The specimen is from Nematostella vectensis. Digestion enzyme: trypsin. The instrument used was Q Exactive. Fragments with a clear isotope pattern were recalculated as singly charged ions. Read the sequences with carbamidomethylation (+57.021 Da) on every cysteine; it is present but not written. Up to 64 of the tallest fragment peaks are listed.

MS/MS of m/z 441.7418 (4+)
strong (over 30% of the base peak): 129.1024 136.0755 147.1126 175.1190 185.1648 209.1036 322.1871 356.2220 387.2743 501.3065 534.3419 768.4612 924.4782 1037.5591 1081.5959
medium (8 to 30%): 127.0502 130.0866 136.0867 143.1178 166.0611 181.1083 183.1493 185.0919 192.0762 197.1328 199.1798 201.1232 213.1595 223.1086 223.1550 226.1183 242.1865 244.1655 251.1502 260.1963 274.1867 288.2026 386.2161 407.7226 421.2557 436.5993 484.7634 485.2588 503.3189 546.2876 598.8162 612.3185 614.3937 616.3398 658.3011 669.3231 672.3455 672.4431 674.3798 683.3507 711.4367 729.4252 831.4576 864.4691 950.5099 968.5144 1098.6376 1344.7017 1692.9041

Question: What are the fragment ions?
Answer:
147.1126 y(1)
260.1963 y(2)
503.3189 y(4)
831.4576 y(7)
968.5144 y(8)
484.7634 y(8)^2
1081.5959 y(9)
598.8162 y(10)^2
672.3455 y(11)^2
1692.9041 y(14)
209.1036 b(2)
322.1871 b(3)
421.2557 b(4)
683.3507 b(6)
129.1024 y(1)-18
130.0866 y(1)-17
242.1865 y(2)-18
407.7226 y(7)-17^2
950.5099 y(8)-18
181.1083 a(2)

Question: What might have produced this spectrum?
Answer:
* AHLVFDLHQEADKLK, probability 0.99